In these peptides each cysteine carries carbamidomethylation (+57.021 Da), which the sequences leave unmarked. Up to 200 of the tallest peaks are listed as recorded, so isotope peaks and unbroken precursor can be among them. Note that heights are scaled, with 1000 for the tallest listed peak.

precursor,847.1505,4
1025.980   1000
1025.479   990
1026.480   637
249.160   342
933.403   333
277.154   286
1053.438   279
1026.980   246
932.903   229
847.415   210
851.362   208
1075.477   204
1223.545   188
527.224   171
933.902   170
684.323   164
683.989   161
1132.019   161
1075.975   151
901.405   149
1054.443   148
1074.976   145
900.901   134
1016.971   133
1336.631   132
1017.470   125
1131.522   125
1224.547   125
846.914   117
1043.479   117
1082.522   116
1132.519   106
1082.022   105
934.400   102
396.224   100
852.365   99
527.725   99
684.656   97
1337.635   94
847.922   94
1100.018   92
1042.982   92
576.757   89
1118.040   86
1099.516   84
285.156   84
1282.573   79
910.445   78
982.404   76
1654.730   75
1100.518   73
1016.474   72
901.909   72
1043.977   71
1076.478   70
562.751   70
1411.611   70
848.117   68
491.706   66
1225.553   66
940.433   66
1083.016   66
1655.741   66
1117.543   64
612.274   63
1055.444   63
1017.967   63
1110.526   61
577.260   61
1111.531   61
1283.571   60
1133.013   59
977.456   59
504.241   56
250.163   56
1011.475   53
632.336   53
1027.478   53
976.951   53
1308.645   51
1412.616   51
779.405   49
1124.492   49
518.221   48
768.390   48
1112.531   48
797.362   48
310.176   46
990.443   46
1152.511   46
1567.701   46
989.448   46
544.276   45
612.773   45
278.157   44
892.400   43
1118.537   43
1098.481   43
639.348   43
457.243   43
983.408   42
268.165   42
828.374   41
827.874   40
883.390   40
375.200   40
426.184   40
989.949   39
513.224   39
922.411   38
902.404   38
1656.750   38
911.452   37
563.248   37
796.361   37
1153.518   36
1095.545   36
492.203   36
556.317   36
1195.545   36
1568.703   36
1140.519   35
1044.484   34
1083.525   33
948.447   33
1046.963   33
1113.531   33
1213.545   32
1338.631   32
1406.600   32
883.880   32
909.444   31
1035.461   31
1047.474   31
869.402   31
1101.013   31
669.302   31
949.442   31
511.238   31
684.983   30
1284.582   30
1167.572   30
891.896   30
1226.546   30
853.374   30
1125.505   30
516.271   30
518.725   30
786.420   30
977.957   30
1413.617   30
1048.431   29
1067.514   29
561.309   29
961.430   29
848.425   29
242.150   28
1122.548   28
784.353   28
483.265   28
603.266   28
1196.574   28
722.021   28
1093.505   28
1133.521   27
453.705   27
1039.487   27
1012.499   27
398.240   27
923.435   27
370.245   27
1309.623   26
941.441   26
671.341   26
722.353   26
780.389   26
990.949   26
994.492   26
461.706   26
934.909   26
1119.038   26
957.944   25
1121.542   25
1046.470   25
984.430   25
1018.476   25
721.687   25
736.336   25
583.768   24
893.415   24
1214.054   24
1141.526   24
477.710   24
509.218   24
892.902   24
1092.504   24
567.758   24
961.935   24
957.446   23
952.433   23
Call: GRGGSTGYDMAVALPGLQSGVEGDAEMFKENNK
Confidence: 99%
Other candidates: none
Mass error: +0.4 ppm | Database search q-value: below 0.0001 | Protein: Manganese stabilising protein (PsbO, D8LG03) | Measured neutral mass: 3384.573 Da | Residues whose order the peaks leave open: G1-T6, G7-Y8, G20-V21, G23-D24, N31-K33
Annotated peaks: LQ internal 242.150 | LPG internal 268.165 | y3 375.200 | PGLQ internal 396.224 | b9²⁺ 426.184 | b10²⁺ 491.706 | b10²⁺+i 492.203 | y4 504.241 | y8-H2O²⁺ 511.238 | b11-H2O²⁺ 518.221 | b11-H2O²⁺+i 518.725 | b11²⁺ 527.224 | b11²⁺+i 527.725 | b12-H2O²⁺ 567.758 | b12²⁺ 576.757 | b12²⁺+i 577.260 | b13-H2O²⁺ 603.266 | b13²⁺ 612.274 | b13²⁺+i 612.773 | y5 632.336 | y19³⁺ 683.989 | y19³⁺+i 684.323 | y19³⁺+2i 684.656 | y20³⁺ 721.687 | y20³⁺+i 722.021 | y20³⁺+2i 722.353 | b8 736.336 | y6 779.405 | y14²⁺ 784.353 | y15²⁺ 827.874 | y15²⁺+i 828.374 | b9 851.362 | b9+i 852.365 | b9+2i 853.374 | y16-NH3²⁺ 883.390 | y16²⁺ 891.896 | y16²⁺+i 892.400 | y16²⁺+2i 892.902 | y7-NH3 893.415 | y7 910.445 | y7+i 911.452 | y17²⁺ 948.447 | y27³⁺ 957.446 | y18²⁺ 976.951 | y18²⁺+i 977.456 | y18²⁺+2i 977.957 | b10 982.404 | b10+i 983.408 | y19-H2O²⁺ 1016.474 | y19-NH3²⁺ 1016.971 | y19-NH3²⁺+i 1017.470 | y19-NH3²⁺+2i 1017.967 | y19-NH3²⁺+3i 1018.476 | y19²⁺ 1025.479 | y19²⁺+i 1025.980 | y19²⁺+2i 1026.480 | y19²⁺+3i 1026.980 | y8 1039.487 | b11 1053.438 | b11+i 1054.443 | b11+2i 1055.444 | y20²⁺ 1082.022 | y20²⁺+i 1082.522 | y20²⁺+2i 1083.016 | y20²⁺+3i 1083.525 | y9-H2O 1092.504 | y9-NH3 1093.505 | y9 1110.526 | y9+i 1111.531 | y9+2i 1112.531 | y9+3i 1113.531 | y21²⁺ 1117.543 | y21²⁺+i 1118.040 | y21²⁺+2i 1118.537 | y21²⁺+3i 1119.038 | b12 1152.511 | b12+i 1153.518 | a13 1195.545 | b13 1223.545 | b13+i 1224.547 | b13+2i 1225.553 | y11 1282.573 | y11+i 1283.571 | y11+2i 1284.582 | b14 1336.631 | b14+i 1337.635 | b14+2i 1338.631 | y12 1411.611 | y12+i 1412.616 | y12+2i 1413.617 | y14 1567.701 | y14+i 1568.703 | y15 1654.730 | y15+i 1655.741 | y15+2i 1656.750

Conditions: This sample is of Ectocarpus siliculosus origin. Recorded for this sample: strain: Ec32; material: histones from isolated nuclei; extract: acid-extracted histones, SDS-PAGE gel band, protease digest. Proteins were cut into peptides with trypsin. Setup: Q Exactive HF-X, HCD.